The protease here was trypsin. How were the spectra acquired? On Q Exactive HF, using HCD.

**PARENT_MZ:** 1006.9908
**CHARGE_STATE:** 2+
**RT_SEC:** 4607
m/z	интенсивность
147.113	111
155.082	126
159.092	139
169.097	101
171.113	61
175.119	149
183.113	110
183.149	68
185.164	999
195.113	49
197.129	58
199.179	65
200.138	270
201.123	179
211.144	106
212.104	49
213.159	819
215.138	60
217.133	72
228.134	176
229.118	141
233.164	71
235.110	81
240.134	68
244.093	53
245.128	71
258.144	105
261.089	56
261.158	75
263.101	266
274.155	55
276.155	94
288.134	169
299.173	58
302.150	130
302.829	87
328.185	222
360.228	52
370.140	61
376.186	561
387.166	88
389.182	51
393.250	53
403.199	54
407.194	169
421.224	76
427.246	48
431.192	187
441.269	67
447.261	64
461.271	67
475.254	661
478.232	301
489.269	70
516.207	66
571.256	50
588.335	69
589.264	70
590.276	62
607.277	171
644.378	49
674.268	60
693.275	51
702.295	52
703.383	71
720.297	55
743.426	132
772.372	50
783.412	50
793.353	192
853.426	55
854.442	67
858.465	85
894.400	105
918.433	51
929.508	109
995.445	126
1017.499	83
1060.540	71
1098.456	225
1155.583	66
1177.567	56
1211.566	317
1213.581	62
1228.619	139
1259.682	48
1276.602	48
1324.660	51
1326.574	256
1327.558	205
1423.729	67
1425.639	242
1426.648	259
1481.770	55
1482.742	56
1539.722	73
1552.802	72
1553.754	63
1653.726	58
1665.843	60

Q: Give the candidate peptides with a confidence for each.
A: VIFDIVDLCTTWEAMEK, very strong

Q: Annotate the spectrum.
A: 147.113 y1 | 276.155 y2 | 407.194 y3 | 478.232 y4 | 607.277 y5 | 793.353 y6 | 894.400 y7 | 995.445 y8 | 1098.456 y9 | 1326.574 y11 | 1425.639 y12 | 213.159 b2 | 360.228 b3 | 475.254 b4 | 588.335 b5 | 258.144 y2-H2O | 389.182 y3-H2O | 589.264 y5-H2O | 185.164 a2 | 447.261 a4 | 201.123 internal-DI-CO | 229.118 internal-DI | 233.164 internal-IF-CO | 261.089 internal-ME | 261.158 internal-IF | 263.101 internal-FD | 288.134 internal-TW | 328.185 internal-DIV | 376.186 internal-IFD | 387.166 internal-WEA | 431.192 internal-VDLC | 441.269 internal-IVDL | 489.269 internal-IFDI | 159.092 imm W | 1426.648 y12 isotope

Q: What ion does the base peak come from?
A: The peak at m/z 185.164 is a2: the first 2 residues (VI), charge 1+, minus CO.

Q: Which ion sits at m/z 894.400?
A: m/z 894.400: y7, the last 7 residues (TWEAMEK), charge 1+.